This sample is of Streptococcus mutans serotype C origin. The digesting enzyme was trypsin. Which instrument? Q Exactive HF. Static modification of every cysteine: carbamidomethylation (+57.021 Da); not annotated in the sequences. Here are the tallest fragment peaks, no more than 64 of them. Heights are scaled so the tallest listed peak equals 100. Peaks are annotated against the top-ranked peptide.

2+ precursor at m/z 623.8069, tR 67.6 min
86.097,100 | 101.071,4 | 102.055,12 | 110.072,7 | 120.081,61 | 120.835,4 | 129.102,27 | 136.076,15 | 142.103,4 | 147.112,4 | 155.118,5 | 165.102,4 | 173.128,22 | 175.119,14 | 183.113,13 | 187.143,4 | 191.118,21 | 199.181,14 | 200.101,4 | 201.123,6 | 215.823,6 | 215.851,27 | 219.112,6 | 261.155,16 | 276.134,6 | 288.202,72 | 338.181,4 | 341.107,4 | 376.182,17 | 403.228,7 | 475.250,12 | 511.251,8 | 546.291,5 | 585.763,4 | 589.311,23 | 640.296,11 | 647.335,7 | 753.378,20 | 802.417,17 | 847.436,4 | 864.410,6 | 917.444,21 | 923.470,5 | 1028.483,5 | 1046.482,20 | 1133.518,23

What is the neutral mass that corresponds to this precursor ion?
The value is 1245.599 Da, the product of (m/z − 1.00728) and 2.

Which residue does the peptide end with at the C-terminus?
R = arginine.

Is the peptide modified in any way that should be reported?
Negative.

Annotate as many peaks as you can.
imm L/I = 86.097, imm E = 102.055, a2 = 173.128, y1 = 175.119, b2-H2O = 183.113, b2 = 201.123, y2 = 288.202, y3 = 403.228, y4 = 589.311, b6-H2O = 640.296, y6 = 802.417, y7 = 917.444, y8-H2O = 1028.483, y8 = 1046.482, y9 = 1133.518

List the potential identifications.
{"LSEDNVWDIR": "very high, 99%"}
Apparently also in the isolation window: LITVHMGNGVSLTAVDGGK, charge 3, m/z 623.67; its peaks: y1 = 147.112, y3 = 261.155, y4 = 376.182, y5 = 475.250, y7 = 647.335, b9 = 923.470